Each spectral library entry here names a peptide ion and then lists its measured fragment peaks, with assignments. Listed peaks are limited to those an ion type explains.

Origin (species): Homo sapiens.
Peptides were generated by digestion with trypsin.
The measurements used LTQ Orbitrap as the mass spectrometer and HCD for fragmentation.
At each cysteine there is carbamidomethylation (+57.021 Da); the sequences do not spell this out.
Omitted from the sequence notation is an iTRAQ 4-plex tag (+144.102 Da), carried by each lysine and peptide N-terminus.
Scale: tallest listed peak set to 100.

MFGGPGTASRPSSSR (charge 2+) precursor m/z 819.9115
112.086 8 Imm-R-NH3
145.108 25 tag ion
155.081 8 internal GP
158.092 13 y1-NH3
175.119 23 y1
185.092 7 internal PS
276.151 8 b1
480.239 20 b3
515.257 11 y5-H2O
516.243 12 y5-NH3
533.267 100 y5
537.263 32 b4
580.295 9 y12²⁺
608.804 10 y13²⁺
682.337 10 y14²⁺
691.334 11 b6
810.904 34 precursor-H2O²⁺
811.401 73 precursor-NH3²⁺
Confidence: almost certain, 99%

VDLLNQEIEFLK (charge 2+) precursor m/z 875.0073
120.081 24 Imm-F
145.108 15 tag ion
216.183 4 a1
244.178 8 b1
291.215 74 y1
359.205 100 b2
404.299 57 y2
444.294 14 a3
472.289 49 b3
551.368 33 y3
557.379 6 a4
585.372 16 b4
662.400 7 y4-H2O
680.407 20 y4
699.416 15 b5
793.493 9 y5
827.475 4 b6
Confidence: almost certain, 99%

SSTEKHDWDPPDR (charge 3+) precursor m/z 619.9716
110.071 13 Imm-H
158.092 5 y1-NH3
175.119 26 y1
290.145 3 y2
310.139 3 internal DPP
402.248 4 internal EK
411.237 3 b5²⁺
466.240 33 y4-H2O
479.767 4 b6²⁺
484.251 100 y4
537.278 19 b7²⁺
549.267 4 b4
630.316 3 b8²⁺
678.828 3 b9-H2O²⁺
687.832 41 b9²⁺
Confidence: almost certain, 99%

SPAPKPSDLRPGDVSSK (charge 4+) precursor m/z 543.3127
232.143 14 b1
291.215 62 y1
301.202 27 a2
378.249 24 y2
385.246 16 b5²⁺
465.282 23 y3
534.801 24 b8²⁺
551.822 81 y9²⁺
552.323 100 y9²⁺ M+1
564.350 30 y4
591.005 17 y14³⁺
591.340 22 b9²⁺
647.034 22 y16³⁺
647.368 37 y16³⁺ M+1
669.371 24 internal PKPSD
701.377 26 y12²⁺
701.877 36 y12²⁺ M+1
833.451 13 y7
Confidence: almost certain, 99%